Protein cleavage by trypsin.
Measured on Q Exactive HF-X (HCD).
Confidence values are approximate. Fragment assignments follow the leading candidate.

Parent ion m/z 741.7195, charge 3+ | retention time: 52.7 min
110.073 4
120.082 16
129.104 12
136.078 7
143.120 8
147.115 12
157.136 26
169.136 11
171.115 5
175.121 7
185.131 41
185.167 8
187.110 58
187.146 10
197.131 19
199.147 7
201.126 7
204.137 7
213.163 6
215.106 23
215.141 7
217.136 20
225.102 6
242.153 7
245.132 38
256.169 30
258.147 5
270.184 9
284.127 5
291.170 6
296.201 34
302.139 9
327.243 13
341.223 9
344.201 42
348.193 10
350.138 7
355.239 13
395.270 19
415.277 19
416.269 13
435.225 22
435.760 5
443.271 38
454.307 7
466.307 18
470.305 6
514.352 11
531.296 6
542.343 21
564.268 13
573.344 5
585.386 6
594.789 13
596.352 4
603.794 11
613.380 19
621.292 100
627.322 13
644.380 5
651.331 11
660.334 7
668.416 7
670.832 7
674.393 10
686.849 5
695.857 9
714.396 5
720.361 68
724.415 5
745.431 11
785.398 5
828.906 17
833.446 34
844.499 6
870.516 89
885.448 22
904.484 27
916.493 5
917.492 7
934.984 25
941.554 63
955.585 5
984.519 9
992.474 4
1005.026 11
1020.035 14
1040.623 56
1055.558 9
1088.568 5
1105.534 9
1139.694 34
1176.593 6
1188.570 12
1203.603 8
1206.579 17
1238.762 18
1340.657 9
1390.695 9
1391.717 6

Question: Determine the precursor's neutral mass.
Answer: The neutral mass is 2222.137 Da, from (m/z − 1.00728) × 3.

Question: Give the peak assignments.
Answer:
| m/z | ion |
|---|---|
| 147.115 | y_1 |
| 204.137 | y_2 |
| 291.170 | y_3 |
| 348.193 | y_4 |
| 435.225 | y_5 |
| 564.268 | y_6 |
| 621.292 | y_7 |
| 720.361 | y_8 |
| 833.446 | y_9 |
| 904.484 | y_10 |
| 1005.026 | y_20^2+ |
| 215.106 | b_2 |
| 302.139 | b_3 |
| 1105.534 | b_10 |
| 1206.579 | b_11 |
| 603.794 | b_11^2+ |
| 660.334 | b_12^2+ |
| 1390.695 | b_13 |
| 695.857 | b_13^2+ |
| 129.104 | y_1-H2O |
| 284.127 | b_3-H2O |
| 1188.570 | b_11-H2O |
| 594.789 | b_11-H2O^2+ |
| 651.331 | b_12-H2O^2+ |
| 686.849 | b_13-H2O^2+ |
| 187.110 | a_2 |
| 270.184 | internal IVG |
| 341.223 | internal AIVG |
| 350.138 | internal SFD |
| 120.082 | immonium F |

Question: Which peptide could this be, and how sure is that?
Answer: DVSFDLNKGETLAIVGESGSGK, probability 0.99
Probably mixed in: IAAVVLSTQHDEDVTLDQLR [z=3] - y_1 175.121, b_2 185.131, b_3 256.169, b_4 355.239, y_3 416.269, b_5 454.307, y_4 531.296, y_5 644.380, y_6 745.431, y_7 844.499, y_9 1088.568, y_10 1203.603, y_11 1340.657